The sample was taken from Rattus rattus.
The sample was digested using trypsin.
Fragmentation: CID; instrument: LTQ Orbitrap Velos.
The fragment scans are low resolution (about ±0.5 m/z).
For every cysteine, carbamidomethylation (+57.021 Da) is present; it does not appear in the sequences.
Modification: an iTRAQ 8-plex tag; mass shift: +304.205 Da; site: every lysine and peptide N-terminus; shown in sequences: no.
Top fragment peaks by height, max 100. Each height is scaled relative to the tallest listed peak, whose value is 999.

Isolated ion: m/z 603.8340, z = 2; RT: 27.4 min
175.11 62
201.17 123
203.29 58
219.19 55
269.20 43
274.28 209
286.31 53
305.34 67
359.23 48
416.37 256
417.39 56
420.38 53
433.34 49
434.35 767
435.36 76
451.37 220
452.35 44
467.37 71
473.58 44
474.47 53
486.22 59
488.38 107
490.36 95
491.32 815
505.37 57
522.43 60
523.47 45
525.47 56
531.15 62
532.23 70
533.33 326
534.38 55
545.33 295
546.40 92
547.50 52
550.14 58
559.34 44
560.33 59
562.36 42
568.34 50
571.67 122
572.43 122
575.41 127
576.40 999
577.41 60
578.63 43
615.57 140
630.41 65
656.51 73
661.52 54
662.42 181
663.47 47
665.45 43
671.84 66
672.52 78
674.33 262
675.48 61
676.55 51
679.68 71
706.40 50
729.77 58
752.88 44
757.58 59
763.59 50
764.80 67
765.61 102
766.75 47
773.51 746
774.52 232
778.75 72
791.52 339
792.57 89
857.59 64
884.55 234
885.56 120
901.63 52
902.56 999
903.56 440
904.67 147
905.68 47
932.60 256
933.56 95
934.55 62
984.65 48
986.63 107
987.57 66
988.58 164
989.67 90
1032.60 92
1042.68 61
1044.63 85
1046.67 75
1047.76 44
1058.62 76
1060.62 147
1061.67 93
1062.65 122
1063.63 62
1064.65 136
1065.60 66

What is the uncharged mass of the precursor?
Result 1205.653 Da; calc: (m/z − 1.00728) × 2.

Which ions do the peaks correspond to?
- b1, 434.35
- y6, 773.51
- b4, 791.52
- b2, 533.33
- y4, 545.33
- y5, 674.33
- y3, 416.37
- y6 isotope, 774.52
- b3, 662.42
- y4 isotope, 546.40
- b6, 1032.60
- b4 isotope, 792.57
- b1 isotope, 435.36
- y5-H2O, 656.51
- y1, 175.11
- y5 isotope, 675.48
- a2, 505.37
- y3 isotope, 417.39
- b2 isotope, 534.38
- y2-NH3, 286.31
- b3 isotope, 663.47

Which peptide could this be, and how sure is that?
EVEELQR [very high]

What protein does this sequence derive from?
Regulator of microtubule dynamics protein 3 (Rmdn3, Q66H15, Rattus norvegicus), residues 107 to 113.

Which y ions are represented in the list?
y1, y3, y4, y5 and y6.